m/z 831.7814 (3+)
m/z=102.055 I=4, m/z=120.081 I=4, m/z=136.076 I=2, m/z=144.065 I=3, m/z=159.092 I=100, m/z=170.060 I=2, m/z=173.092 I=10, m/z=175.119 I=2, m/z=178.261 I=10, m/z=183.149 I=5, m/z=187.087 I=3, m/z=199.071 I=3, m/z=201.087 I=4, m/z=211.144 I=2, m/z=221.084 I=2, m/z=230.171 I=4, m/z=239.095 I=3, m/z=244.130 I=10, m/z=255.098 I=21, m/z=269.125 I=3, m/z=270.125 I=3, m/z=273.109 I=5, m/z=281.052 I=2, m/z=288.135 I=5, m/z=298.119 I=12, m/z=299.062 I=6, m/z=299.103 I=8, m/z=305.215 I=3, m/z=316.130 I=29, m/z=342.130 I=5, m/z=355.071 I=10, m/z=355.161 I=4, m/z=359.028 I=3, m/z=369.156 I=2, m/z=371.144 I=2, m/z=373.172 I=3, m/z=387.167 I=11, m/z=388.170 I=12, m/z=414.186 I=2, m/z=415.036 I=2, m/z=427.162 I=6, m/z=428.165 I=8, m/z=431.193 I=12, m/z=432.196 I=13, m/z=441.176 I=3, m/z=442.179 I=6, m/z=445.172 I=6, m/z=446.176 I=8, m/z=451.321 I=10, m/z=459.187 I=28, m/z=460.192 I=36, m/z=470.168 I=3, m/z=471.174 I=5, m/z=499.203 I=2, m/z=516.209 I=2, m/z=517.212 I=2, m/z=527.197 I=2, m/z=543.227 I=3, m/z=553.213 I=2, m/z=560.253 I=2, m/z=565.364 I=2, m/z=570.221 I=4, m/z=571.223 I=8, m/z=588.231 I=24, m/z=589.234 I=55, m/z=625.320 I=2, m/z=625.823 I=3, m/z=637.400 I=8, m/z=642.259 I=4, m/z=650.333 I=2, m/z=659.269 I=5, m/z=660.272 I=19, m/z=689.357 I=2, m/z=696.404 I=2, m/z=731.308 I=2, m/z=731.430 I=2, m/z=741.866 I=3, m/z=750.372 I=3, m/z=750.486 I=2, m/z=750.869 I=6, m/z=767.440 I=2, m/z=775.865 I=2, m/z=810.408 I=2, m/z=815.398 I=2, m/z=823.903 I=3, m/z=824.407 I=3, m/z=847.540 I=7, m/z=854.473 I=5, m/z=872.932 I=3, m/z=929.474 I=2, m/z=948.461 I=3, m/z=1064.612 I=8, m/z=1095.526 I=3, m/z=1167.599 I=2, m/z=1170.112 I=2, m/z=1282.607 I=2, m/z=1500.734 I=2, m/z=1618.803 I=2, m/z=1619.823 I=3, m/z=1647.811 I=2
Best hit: (+304.21)-ETDRGVSAEYSFPLWK(+304.21)
Conf.: 90%
Runners-up: none
Mods: a TMTpro tag on the N-terminus and a TMTpro tag on K16 | Calculated mass: 2492.3197 Da | Precursor error: +1.1 ppm | Intensity explained: 26% | Bond coverage: 7 of 15 | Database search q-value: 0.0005 | Source protein: Sorting and assembly machinery component 50 homolog (Samm50, Q8BGH2) | Location: 206-221 | Taxon: Mus musculus | Neutral mass: 2492.322 Da
Peak assignments: 159.09: W immonium, 244.13: int(GVS), 451.32: y1, 637.40: y2, 1064.61: y6-NH3, 847.54: y4, 750.87: b11++ isotope, 120.08: F immonium, 102.06: E immonium, 824.41: b12++ isotope, 305.22: cleaved tag, 750.37: b11++, 823.90: b12++, 625.82: b9++ isotope, 650.33: b3, 625.32: b9++, 750.49: y3, 136.08: Y immonium, 815.40: b12-NH3++

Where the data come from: This sample is of Mus musculus origin. Conditions of this sample: material: heart. Enzyme: trypsin. The peptide ions were fragmented by HCD; the mass spectrometer was Orbitrap Fusion Lumos.